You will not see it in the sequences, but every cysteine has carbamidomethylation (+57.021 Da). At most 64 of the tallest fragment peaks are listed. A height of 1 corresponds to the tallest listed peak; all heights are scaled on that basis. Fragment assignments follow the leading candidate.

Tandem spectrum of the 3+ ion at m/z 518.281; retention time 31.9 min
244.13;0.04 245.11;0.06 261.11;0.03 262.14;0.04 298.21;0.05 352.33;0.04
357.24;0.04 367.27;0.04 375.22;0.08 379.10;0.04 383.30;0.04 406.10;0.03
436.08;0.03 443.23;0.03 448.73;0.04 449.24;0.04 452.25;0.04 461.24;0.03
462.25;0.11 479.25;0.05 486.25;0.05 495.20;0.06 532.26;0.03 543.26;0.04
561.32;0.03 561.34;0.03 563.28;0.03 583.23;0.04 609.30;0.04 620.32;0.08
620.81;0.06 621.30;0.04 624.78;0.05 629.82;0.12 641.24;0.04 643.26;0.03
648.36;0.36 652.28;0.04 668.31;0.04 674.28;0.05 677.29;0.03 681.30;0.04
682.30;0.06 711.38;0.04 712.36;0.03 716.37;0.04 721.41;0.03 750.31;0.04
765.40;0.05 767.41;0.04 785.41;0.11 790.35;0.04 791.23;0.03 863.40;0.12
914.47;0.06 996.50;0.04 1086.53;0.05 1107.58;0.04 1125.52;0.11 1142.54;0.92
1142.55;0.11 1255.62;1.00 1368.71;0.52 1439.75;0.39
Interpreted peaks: 262.14 = y2 +DK, 375.22 = y3 +L, 462.25 = y4 +S, 561.32 = y5 +V, 648.36 = y6 +S, 785.41 = y7 +H, 543.26 = y10++ +DGQ, 1142.54 = y11 +G, 1255.62 = y12 +L, 1368.71 = y13 +L, 1439.75 = y14 +A, 298.21 = b3 +LAL, 244.13 = y2-H2O, 245.11 = y2-NH3, 767.41 = y7-H2O, 448.73 = y8-NH3++, 1125.52 = y11-NH3, 711.38 = y14-H2O++
Peptide: LALLGDGQHSVSLDK [99%]
Calculated mass: 1551.8257 Da
Bond coverage: 11 of 14
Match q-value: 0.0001
Protein: L-serine dehydratase (CCNA_03206, A0A0H3CB11)
Protein positions: 413-427
Taxon: Caulobacter vibrioides
Measured neutral mass: 1551.821 Da
Stretches of unproven order: D6-Q8, D14-K15

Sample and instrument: Taxon: Caulobacter vibrioides NA1000. The protease used was trypsin. Spectrometer: timsTOF Pro.